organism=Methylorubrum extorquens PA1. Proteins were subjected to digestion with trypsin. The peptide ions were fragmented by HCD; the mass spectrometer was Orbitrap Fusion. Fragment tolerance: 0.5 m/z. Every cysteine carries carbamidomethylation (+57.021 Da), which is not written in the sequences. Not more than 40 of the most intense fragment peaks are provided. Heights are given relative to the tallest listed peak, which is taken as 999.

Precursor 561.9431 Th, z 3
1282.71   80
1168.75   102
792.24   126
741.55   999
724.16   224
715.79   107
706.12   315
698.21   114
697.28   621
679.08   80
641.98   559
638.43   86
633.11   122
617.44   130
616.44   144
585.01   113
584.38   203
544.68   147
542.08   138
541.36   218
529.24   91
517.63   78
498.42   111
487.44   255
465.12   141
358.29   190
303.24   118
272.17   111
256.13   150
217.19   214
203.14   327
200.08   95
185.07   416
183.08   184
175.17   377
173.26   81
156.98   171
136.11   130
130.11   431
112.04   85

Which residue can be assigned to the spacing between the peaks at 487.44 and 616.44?
The observed gap, 129.00, agrees with the residue mass of glutamate (E), 129.04.

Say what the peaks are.
741.55 y13^2+, 641.98 y11^2+, 130.11 y1-17, 185.07 b2-18, 175.17 a2, 203.14 b2, 706.12 y12^2+, 487.44 y4, 584.38 y10^2+, 358.29 y6^2+, 256.13 b3-18, 616.44 y5, 136.11 imm Y, 792.24 y14^2+, 633.11 y11-18^2+, 303.24 y2, 1282.71 y11

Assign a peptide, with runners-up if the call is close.
TTAQDSSYDVEAIRK (0.99)

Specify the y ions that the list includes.
y2, y4, y5, y6, y10, y11, y12, y13 and y14.

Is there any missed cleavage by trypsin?
1 missed, following R14.

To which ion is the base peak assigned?
That peak, m/z 741.55, is y13^2+: the last 13 residues (AQDSSYDVEAIRK), charge 2+.

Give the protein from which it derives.
Cysteine desulfurase (KEC54_22405, A0AAX3WE20), residues 7 to 21; the same sequence is also encoded elsewhere (other genes: 1).